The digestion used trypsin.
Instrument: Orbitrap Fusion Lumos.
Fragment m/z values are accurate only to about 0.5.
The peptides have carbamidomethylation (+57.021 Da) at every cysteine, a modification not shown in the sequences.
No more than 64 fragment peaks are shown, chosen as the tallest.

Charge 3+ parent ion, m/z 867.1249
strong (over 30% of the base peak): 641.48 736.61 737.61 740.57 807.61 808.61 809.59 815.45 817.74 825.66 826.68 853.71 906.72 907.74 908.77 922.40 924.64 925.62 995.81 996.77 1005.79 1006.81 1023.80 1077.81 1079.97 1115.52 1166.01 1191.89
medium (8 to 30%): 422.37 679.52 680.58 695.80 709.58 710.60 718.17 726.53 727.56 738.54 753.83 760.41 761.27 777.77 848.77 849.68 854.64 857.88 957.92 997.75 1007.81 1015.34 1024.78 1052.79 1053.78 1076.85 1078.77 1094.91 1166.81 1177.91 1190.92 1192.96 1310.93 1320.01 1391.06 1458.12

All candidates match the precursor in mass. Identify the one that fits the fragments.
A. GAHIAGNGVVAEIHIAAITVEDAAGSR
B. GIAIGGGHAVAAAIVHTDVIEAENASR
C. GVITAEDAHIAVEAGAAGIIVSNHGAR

C: GVITAEDAHIAVEAGAAGIIVSNHGAR. Looking at matched b and y ions, we get 3 for A, 4 for B and 18 for C.

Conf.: 0.99
Explained peaks: 422.37: y4-H2O+, 641.48: y6+, 718.17: b15++, 740.57: y7+, 753.83: b16++, 777.77: y24+++, 815.45: y25+++, 817.74: b18++, 853.71: y8+ or y18++, 922.40: y19++, 957.92: y20++, 1015.34: y21++, 1023.80: y10+, 1024.78: y10+ M+1, 1076.85: y11-H2O+, 1079.97: y22++, 1094.91: y11+, 1115.52: y23++, 1166.01: y24++, 1177.91: b12+ or b25++